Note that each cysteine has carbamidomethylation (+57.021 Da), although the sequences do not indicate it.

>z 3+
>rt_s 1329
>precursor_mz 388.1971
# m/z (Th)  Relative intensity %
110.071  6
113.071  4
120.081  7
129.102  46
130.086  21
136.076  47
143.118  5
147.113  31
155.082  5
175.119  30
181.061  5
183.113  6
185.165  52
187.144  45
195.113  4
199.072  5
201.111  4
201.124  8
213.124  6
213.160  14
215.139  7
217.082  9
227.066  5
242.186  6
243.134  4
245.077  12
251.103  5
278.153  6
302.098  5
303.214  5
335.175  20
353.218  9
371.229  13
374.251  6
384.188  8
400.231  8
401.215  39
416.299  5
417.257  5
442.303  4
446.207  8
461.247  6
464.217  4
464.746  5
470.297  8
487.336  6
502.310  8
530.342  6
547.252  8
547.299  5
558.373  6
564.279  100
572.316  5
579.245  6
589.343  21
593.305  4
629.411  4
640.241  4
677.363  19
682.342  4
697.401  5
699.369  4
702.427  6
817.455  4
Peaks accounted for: 147.113 = y1+ +K | 278.153 = y2+ +M | 335.175 = y3+ +G | 464.217 = y4+ +E | 579.245 = y5+ +D | 242.186 = b2+ +KL | 371.229 = b3+ +E | 470.297 = b4+ +V | 699.369 = b6+ +ND | 129.102 = y1-H2O+ | 130.086 = y1-NH3+ | 446.207 = y4-H2O+ | 353.218 = b3-H2O+ | 682.342 = b6-NH3+ | 442.303 = a4+
Ranking:
1) KLEVNDEGMK (near certain, 99%)
Matched intensity: 24% | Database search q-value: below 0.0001
Probable co-eluting peptide: EKDYAAALKR, charge 3, m/z 388.88; its peaks: 175.119 = y1+ | 303.214 = y2+ | 416.299 = y3+ | 487.336 = y4+ | 558.373 = y5+ | 629.411 = y6+

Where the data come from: Species in the dataset: Sulfurospirillum multivorans and Sulfurospirillum cavolei NBRC 109482. Sample details: material: cells; extract: crude extract, short SDS gel cleanup. Digested with trypsin. Fragmentation: HCD; instrument: Orbitrap Fusion.